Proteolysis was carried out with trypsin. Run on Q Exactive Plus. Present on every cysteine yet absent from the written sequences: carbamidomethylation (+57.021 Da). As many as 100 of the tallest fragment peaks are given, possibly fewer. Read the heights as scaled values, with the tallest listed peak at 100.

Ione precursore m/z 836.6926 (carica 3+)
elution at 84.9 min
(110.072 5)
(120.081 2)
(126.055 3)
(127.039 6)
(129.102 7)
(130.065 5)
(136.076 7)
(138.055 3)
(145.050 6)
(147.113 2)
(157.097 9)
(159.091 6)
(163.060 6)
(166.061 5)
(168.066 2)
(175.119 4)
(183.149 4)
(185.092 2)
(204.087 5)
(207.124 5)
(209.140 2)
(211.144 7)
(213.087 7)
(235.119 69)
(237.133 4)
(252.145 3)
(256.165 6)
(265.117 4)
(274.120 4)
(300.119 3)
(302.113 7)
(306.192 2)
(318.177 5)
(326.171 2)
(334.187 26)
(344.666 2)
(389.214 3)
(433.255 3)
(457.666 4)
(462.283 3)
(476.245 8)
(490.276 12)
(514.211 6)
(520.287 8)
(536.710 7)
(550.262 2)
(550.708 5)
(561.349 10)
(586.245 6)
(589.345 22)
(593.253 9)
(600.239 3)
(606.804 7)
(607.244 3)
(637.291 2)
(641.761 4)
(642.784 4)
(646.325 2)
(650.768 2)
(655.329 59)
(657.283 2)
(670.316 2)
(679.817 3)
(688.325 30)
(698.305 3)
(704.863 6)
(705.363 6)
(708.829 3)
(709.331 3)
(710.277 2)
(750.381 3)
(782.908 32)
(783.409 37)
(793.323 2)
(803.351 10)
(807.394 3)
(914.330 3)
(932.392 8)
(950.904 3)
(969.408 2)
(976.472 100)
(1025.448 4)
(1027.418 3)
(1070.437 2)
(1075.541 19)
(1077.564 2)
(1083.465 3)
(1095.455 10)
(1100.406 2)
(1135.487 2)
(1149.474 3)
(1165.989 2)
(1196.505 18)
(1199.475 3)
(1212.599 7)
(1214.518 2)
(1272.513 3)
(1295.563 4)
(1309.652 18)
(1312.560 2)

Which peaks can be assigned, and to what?
y1 +K: 147.113
y3 +GN: 318.177
y4 +A: 389.214
y5 +S: 476.245
y7 +PD: 688.325
y7^2+: 344.666
y8 +D: 803.351
y9 +E: 932.392
y10 +Y: 1095.455
y11 +T: 1196.505
y12 +V: 1295.563
y21^2+: 1149.474
b2 +LP: 211.144
b3 +D: 326.171
b10: 1027.418
b10^2+: 514.211
b11^2+ +W: 607.244
b12 +V: 1312.560
y1-H2O: 129.102
y7-H2O: 670.316
b13-H2O^2+: 698.305
a2: 183.149
immonium H: 110.072
immonium Y: 136.076
immonium W: 159.091

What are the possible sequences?
  LPDSSGEHGM[Oxidation]WVTYEDPDSAGNK (very high, 99%)
Further peaks fit a co-eluting peptide: DWVDSTGM[Oxidation]QSPYDR [z=2] - y1 175.119, b2 302.113, y4 550.262, y5 637.291, y8 969.408, y11 1272.513